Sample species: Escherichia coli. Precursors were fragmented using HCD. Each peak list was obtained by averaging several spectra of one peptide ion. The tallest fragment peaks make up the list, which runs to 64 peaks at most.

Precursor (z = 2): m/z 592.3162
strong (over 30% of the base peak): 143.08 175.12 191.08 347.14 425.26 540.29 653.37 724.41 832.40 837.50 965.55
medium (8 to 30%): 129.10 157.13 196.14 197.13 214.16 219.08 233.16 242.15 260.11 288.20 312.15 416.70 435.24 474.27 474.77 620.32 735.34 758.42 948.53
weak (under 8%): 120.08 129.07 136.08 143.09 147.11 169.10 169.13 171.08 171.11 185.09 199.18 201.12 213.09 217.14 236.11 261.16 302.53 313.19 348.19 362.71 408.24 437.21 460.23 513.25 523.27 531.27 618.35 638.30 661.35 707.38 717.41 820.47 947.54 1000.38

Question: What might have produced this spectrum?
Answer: SMQLALDHLR (confidence 99%)

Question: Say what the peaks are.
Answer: 175.12 [y1] | 288.20 [y2] | 425.26 [y3] | 540.29 [y4] | 653.37 [y5] | 724.41 [y6] | 362.71 [y6²⁺] | 837.50 [y7] | 965.55 [y8] | 219.08 [b2] | 347.14 [b3] | 460.23 [b4] | 408.24 [y3-NH3] | 707.38 [y6-NH3] | 820.47 [y7-NH3] | 947.54 [y8-H2O] | 948.53 [y8-NH3] | 474.27 [y8-H2O²⁺] | 474.77 [y8-NH3²⁺] | 513.25 [b5-H2O] | 191.08 [a2] | 214.16 [internal-QL-CO] | 242.15 [internal-QL] | 260.11 [internal-MQ] | 313.19 [internal-QLA] | 437.21 [internal-ALDH]

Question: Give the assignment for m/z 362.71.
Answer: The signal at m/z 362.71 corresponds to y6²⁺, namely the last 6 residues (ALDHLR), charge 2+.

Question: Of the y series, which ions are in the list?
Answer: y1, y2, y3, y4, y5, y6, y7 and y8.